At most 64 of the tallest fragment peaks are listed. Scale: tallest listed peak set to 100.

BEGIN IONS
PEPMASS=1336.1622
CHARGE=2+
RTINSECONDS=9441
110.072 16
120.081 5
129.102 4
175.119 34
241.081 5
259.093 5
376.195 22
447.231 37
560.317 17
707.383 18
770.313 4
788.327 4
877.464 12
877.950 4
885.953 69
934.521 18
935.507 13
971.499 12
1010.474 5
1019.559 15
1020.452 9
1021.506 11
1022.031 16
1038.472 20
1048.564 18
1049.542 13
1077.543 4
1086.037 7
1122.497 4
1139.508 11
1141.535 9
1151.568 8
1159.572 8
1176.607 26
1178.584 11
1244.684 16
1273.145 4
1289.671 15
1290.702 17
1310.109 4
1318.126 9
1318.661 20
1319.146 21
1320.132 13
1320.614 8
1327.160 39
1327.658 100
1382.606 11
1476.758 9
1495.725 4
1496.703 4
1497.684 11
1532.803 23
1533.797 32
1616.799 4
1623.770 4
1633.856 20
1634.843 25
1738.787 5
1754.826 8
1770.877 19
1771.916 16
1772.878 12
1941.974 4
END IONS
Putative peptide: ELEEETGLHTGWIQNGGLFIASNR, fairly high
Modifications: none | Elemental formula: C117H179N33O39 | Monoisotopic mass: 2670.3038 Da | Error: +2.3 ppm | Share of listed intensity explained: 65% | Organism: Homo sapiens
Peak labels: imm. H 110.072; imm. F 120.081; y(1) 175.119; int(EE-H2O) 241.081; int(EE) 259.093; y(3) 376.195; y(4) 447.231; y(5) 560.317; y(6) 707.383; b(7)-H2O 770.313; b(7) 788.327; y(16)^2 885.953; y(9) 934.521; a(9) 1010.474; b(9)-H2O 1020.452; b(9) 1038.472; y(10) 1048.564; y(20)-NH3^2 1077.543; y(20)^2 1086.037; b(10) 1139.508; y(11)-NH3 1159.572; y(11) 1176.607; y(12) 1289.671; p-H2O^2 1327.160; p-NH3^2 1327.658; b(12) 1382.606; b(13) 1495.725; y(14) 1532.803; y(14)+i 1533.797; y(15)-NH3 1616.799; b(14) 1623.770; y(15) 1633.856; y(16) 1770.877

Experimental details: Sample: Homo sapiens. Experimental condition: method: Q Exactive, LC-MS/MS. Peptides were produced with trypsin as the protease. Fragmentation by HCD.